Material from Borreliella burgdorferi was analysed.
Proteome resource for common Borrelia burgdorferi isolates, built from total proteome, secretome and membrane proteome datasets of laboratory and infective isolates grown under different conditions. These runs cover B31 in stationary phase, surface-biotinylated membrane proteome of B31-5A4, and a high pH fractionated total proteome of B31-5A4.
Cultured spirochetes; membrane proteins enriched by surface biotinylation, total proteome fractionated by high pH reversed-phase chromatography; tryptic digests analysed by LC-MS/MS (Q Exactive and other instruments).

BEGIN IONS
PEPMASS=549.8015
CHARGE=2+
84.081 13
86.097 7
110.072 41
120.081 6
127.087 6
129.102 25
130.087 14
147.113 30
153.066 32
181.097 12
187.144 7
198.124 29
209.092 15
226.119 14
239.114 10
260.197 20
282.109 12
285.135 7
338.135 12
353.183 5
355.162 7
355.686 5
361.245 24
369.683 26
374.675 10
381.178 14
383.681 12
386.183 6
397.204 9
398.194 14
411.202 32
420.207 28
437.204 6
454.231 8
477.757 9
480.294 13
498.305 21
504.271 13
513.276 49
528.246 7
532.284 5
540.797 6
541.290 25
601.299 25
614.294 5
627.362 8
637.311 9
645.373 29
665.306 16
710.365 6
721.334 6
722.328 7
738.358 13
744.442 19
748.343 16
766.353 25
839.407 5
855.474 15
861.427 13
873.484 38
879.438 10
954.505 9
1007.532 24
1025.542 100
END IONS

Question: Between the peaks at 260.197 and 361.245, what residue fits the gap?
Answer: Gap of 101.048 observed, consistent with residue mass 101.048 for threonine (T).

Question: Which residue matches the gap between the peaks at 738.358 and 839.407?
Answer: The gap equals 101.049 and corresponds to threonine (T), which has a residue mass of 101.048.

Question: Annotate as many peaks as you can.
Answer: 84.081 Imm-K-NH3, 86.097 Imm-L/I, 110.072 Imm-H, 129.102 y1-H2O, 130.087 y1-NH3, 147.113 y1, 260.197 y2, 361.245 y3, 369.683 b6++, 411.202 b7-H2O++, 420.207 b7++, 480.294 y4-H2O, 498.305 y4, 540.797 prec-H2O++, 541.290 prec-NH3++, 601.299 b5, 710.365 a6, 738.358 b6, 839.407 b7

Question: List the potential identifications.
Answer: W[+15.9949]IDLGHTIK
Estimated confidence: confident, 98%

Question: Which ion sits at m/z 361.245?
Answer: m/z 361.245 is assigned as y3, that is, the last 3 residues (TIK), charge 1+.